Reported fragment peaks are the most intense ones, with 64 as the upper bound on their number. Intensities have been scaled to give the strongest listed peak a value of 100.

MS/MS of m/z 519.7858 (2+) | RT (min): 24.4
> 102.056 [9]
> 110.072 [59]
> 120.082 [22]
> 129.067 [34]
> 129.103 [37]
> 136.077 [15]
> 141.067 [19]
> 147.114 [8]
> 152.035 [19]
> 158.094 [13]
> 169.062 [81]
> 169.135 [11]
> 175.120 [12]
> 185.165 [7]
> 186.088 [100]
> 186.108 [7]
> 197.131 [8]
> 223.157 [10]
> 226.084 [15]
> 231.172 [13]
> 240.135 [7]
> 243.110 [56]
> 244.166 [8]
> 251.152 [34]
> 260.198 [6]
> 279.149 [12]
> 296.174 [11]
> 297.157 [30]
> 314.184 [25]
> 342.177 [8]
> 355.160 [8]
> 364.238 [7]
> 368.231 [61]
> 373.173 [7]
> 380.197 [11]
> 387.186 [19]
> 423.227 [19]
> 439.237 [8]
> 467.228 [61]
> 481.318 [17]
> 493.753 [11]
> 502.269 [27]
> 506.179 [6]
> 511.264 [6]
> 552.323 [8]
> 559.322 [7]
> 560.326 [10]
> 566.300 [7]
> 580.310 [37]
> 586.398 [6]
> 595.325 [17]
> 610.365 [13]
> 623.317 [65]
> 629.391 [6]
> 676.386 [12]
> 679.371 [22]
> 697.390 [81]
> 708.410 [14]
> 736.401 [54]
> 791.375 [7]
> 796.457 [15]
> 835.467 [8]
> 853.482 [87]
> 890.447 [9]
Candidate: GQGVSEIHIV, 99%
Modified residues: none | Chemical formula: C45H75N13O15 | Error: +6.2 ppm | Matched intensity: 55% | Bond coverage: 7 of 9 | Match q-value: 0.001 | Observed mass: 1037.557 Da
Fragment matches:
> 102.056 [9] "imm E"
> 110.072 [59] "imm H"
> 120.082 [22] "unknown"
> 129.067 [34] "unknown"
> 129.103 [37] "unknown"
> 136.077 [15] "unknown"
> 141.067 [19] "unknown"
> 147.114 [8] "unknown"
> 152.035 [19] "unknown"
> 158.094 [13] "a2"
> 169.062 [81] "b2-NH3"
> 169.135 [11] "unknown"
> 175.120 [12] "unknown"
> 185.165 [7] "unknown"
> 186.088 [100] "b2"
> 186.108 [7] "unknown"
> 197.131 [8] "unknown"
> 223.157 [10] "internal IH-CO"
> 226.084 [15] "b3-NH3"
> 231.172 [13] "y2"
> 240.135 [7] "unknown"
> 243.110 [56] "b3"
> 244.166 [8] "unknown"
> 251.152 [34] "internal IH"
> 260.198 [6] "unknown"
> 279.149 [12] "unknown"
> 296.174 [11] "unknown"
> 297.157 [30] "unknown"
> 314.184 [25] "a4"
> 342.177 [8] "b4"
> 355.160 [8] "unknown"
> 364.238 [7] "internal IHI"
> 368.231 [61] "y3"
> 373.173 [7] "internal GVSE"
> 380.197 [11] "internal EIH"
> 387.186 [19] "unknown"
> 423.227 [19] "unknown"
> 439.237 [8] "unknown"
> 467.228 [61] "internal SEIH"
> 481.318 [17] "y4"
> 493.753 [11] "unknown"
> 502.269 [27] "unknown"
> 506.179 [6] "unknown"
> 511.264 [6] "unknown"
> 552.323 [8] "unknown"
> 559.322 [7] "unknown"
> 560.326 [10] "unknown"
> 566.300 [7] "unknown"
> 580.310 [37] "unknown"
> 586.398 [6] "unknown"
> 595.325 [17] "unknown"
> 610.365 [13] "y5"
> 623.317 [65] "unknown"
> 629.391 [6] "unknown"
> 676.386 [12] "unknown"
> 679.371 [22] "unknown"
> 697.390 [81] "y6"
> 708.410 [14] "unknown"
> 736.401 [54] "unknown"
> 791.375 [7] "b8-NH3"
> 796.457 [15] "y7"
> 835.467 [8] "y8-H2O"
> 853.482 [87] "y8"
> 890.447 [9] "unknown"

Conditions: The specimen is from Desulfofundulus sp. TPOSR. Sample details: strain: TPOSR (DSM 110707); genome: GCF_011393055.1; material: cells; time: mid-exponential phase. Digestion was done with trypsin. The peptide ions were fragmented by HCD; the mass spectrometer was Orbitrap Exploris 480.